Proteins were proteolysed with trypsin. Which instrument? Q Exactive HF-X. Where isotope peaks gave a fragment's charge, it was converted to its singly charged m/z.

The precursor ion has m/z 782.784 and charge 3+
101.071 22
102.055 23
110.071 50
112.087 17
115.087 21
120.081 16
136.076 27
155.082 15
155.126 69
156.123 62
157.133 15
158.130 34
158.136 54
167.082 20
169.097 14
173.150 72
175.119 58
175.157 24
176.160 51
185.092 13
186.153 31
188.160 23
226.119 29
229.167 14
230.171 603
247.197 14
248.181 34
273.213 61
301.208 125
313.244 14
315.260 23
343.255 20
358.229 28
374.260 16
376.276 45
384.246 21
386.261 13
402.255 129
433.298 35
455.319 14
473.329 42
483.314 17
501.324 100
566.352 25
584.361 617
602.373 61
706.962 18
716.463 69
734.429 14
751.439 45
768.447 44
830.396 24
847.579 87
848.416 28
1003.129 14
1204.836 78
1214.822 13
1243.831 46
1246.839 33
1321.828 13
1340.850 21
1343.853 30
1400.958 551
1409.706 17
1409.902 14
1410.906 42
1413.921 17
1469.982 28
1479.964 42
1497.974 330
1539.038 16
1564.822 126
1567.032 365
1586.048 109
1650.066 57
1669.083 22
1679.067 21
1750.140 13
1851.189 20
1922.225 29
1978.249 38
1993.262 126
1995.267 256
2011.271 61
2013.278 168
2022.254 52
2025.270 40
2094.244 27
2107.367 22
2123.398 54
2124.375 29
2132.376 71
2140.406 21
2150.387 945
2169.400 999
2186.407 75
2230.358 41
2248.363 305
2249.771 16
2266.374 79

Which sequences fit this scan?
- (tmt)-ATVT(ph)PS(ph)PVK(tmt)GK(tmt)GK(tmt) [99%]

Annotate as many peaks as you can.
584.361 (b4-H3PO4) | 230.171 (intact tag) | 1400.958 (y7) | 1567.032 (y9-H3PO4) | 402.255 (b2) | 301.208 (b1) | 501.324 (b3) | 847.579 (y4) | 1204.836 (y5) | 273.213 (a1) | 376.276 (y1) | 473.329 (a3) | 433.298 (y2) | 1469.982 (y8-H3PO4) | 848.416 (b6-H3PO4) | 384.246 (b2-H2O) | 483.314 (b3-H2O) | 374.260 (a2)

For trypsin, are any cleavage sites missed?
The missed-cleavage count is 2, with no cut after K9 and K11.

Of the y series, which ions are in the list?
y1, y2, y4, y5 and y7.

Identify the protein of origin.
Nuclear ubiquitous casein and cyclin-dependent kinase substrate 1 (NUCKS1, Q9H1E3), residues 176 to 188.

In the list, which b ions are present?
b1, b2 and b3.